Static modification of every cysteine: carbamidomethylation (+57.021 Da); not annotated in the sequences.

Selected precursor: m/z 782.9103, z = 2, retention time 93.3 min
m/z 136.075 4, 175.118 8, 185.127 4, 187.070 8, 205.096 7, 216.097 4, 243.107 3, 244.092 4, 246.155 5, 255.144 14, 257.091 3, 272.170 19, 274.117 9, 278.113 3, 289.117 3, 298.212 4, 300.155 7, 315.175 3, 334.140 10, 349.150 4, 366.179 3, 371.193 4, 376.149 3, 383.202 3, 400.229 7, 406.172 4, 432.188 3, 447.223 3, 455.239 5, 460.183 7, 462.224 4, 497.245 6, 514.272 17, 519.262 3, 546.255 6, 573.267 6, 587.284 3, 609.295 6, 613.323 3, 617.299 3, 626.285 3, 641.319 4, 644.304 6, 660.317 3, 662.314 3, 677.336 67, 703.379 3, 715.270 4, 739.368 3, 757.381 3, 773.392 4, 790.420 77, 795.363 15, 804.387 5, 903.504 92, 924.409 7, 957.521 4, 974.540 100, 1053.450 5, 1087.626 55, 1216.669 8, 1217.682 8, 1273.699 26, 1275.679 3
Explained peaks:
* 175.118 = y1 +R
* 272.170 = y2 +P
* 400.229 = y3 +Q
* 514.272 = y4 +N
* 677.336 = y5 +Y
* 790.420 = y6 +L
* 903.504 = y7 +L
* 974.540 = y8 +A
* 1087.626 = y9 +L
* 1216.669 = y10 +E
* 1273.699 = y11 +G
* 349.150 = b4
* 662.314 = b7 +ELA
* 255.144 = y2-NH3
* 383.202 = y3-NH3
* 497.245 = y4-NH3
* 773.392 = y6-NH3
* 957.521 = y8-NH3
* 274.117 = b3-H2O
* 460.183 = b5-H2O
* 573.267 = b6-H2O
* 644.304 = b7-H2O
* 757.381 = b8-H2O
* 185.127 = internal-LA
* 187.070 = internal-GE
* 205.096 = internal-FG
* 243.107 = internal-NQ
* 278.113 = internal-YN
* 298.212 = internal-LAL
* 300.155 = internal-GEL
* 334.140 = internal-FGE
* 371.193 = internal-GELA
* 406.172 = internal-YNQ
* 447.223 = internal-FGEL
* 136.075 = Imm-Y
* 1217.682 = y10 13C
Proposed peptide: GSFGELALLYNQPR
Probability: 99%
Chemical formula: C71H109N19O21
Error: +1.0 ppm
Intensity explained: 84%
Bonds covered: 11 of 13
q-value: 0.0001
Order not fixed by the main ion series: G1-F3

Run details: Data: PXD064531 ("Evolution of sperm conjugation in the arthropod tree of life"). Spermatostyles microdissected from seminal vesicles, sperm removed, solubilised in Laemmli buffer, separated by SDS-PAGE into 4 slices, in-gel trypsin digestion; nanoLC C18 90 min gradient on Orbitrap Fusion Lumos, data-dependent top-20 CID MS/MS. Sample conditions: organism: Cuerna striata; material: spermatostyles (pooled from several males); extract: SDS-PAGE gel slice, in-gel tryptic digest; fraction: gel slice 3. enzyme=trypsin. Analysis was carried out on Orbitrap Fusion Lumos.